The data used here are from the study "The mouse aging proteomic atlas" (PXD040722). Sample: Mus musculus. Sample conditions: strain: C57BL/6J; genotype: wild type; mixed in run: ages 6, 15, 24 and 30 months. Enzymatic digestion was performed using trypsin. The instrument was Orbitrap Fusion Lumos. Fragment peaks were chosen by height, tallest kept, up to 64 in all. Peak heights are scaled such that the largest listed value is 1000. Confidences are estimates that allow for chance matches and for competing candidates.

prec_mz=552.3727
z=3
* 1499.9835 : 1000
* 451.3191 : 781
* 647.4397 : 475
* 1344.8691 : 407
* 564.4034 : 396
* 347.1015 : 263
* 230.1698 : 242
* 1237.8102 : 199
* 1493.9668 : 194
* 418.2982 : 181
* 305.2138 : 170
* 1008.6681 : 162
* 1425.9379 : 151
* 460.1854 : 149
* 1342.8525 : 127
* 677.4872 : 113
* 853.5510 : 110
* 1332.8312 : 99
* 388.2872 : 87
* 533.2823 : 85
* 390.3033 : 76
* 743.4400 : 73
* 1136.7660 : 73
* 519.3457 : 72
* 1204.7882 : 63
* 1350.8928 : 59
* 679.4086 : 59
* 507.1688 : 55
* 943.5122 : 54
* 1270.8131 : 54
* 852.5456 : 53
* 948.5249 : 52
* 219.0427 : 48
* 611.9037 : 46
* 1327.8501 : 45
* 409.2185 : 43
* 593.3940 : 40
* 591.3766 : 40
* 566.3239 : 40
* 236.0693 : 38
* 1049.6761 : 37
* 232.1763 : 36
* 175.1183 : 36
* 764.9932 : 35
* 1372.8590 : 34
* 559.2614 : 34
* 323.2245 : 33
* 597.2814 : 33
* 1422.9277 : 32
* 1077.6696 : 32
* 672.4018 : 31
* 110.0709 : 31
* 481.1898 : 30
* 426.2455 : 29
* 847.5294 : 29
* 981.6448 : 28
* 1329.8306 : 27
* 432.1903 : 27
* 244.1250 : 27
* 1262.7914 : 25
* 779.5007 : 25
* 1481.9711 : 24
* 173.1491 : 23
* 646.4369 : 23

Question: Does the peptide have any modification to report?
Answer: Yes; a TMTpro tag on the N-terminus, a TMTpro tag on K4 and a TMTpro tag on K7.

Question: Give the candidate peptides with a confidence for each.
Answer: {"[TMTpro]-ITGK[TMTpro]PVK[TMTpro]": "85%", "anything else": "15%"}

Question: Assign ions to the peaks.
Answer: 451.3191 is y1 +K[TMTpro] | 647.4397 is y3 +PV | 1136.7660 is y5 +GK[TMTpro] | 1237.8102 is y6 +T | 418.2982 is b1 +[TMTpro]-I | 519.3457 is b2 +T | 1008.6681 is b4 +GK[TMTpro] | 1204.7882 is b6 +PV | 390.3033 is a1 | 591.3766 is internal TGK[TMTpro] | 305.2138 is tag ion

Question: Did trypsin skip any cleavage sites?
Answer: The peptide contains none.

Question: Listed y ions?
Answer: y1, y3, y5 and y6.